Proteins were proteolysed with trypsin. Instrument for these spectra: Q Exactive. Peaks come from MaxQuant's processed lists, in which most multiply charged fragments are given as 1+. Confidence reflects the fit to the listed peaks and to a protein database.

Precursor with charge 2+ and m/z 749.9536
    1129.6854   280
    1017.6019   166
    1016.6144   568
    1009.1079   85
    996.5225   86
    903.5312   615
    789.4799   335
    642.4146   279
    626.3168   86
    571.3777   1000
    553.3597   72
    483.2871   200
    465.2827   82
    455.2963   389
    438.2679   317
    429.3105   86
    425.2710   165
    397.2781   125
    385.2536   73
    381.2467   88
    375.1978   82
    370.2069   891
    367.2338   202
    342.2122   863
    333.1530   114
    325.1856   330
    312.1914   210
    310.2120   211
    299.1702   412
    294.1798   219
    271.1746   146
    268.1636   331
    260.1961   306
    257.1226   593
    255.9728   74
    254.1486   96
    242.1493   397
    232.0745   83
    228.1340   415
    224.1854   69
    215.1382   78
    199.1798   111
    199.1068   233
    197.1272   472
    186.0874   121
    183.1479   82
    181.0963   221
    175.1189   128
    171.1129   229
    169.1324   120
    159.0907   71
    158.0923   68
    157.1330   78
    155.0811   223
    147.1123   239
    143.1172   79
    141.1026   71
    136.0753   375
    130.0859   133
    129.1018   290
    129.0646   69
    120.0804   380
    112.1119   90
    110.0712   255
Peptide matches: {"AGIGAILNFAPTILK": "99%"}
Mods: none
Chemical formula: C71H119N17O18
Precursor error: +0.5 ppm
Matched intensity: 68%
Measured neutral mass: 1497.893 Da
Peptide ends: one end was not made by the enzyme
Order not shown by the fragments: A1-G2, P11-I13
What each peak is: 120.08 is immonium F, 129.06 is b(2), 129.10 is y(1)-H2O, 130.09 is y(1)-NH3, 143.12 is int. GI-CO, 147.11 is y(1), 171.11 is int. GI, 181.10 is int. PT-H2O, 197.13 is int. TI-H2O, 199.11 is int. PT, 215.14 is int. TI, 228.13 is int. LN, 242.15 is b(3), 260.20 is y(2), 271.17 is a(4), 294.18 is int. PTI-H2O, 299.17 is b(4), 312.19 is int. PTI, 333.15 is int. NFA, 342.21 is a(5), 370.21 is b(5), 375.20 is int. LNF, 425.27 is int. PTIL, 455.30 is a(6), 465.28 is b(6)-H2O, 483.29 is b(6), 571.38 is y(5), 642.41 is y(6), 789.48 is y(7), 903.53 is y(8), 1016.61 is y(9), 1129.69 is y(10)